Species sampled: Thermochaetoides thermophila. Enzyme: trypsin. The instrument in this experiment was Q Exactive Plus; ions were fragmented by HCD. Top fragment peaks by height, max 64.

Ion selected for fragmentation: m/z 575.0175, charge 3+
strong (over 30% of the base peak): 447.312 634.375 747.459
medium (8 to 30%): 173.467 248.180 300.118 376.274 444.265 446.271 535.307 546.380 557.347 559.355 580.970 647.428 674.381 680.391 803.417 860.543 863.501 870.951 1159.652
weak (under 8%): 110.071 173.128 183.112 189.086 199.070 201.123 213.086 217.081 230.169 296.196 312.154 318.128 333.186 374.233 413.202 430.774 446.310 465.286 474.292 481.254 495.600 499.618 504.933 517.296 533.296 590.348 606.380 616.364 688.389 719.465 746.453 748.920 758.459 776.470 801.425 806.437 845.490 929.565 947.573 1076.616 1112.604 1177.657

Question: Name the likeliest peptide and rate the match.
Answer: [TMT6plex]-FGTVIISETVAK[TMT6plex]
Assignment confidence: 99%

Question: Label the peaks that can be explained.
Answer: 447.312 [y2], 747.459 [b5], 634.375 [b4], 546.380 [y3], 860.543 [b6], 647.428 [y4], 376.274 [y1], 863.501 [y6], 300.118 [int SET-H2O], 1159.652 [b9-H2O], 535.307 [b3], 947.573 [b7], 776.470 [y5], 929.565 [b7-H2O], 230.169 [intact tag], 173.128 [int TV-CO], 845.490 [y6-H2O], 606.380 [a4], 201.123 [int TV], 217.081 [int SE], 719.465 [a5], 183.112 [int TV-H2O], 1076.616 [b8], 758.459 [y5-H2O], 189.086 [int SE-CO], 616.364 [b4-H2O], 318.128 [int SET], 199.070 [int SE-H2O], 1177.657 [b9], 517.296 [b3-H2O]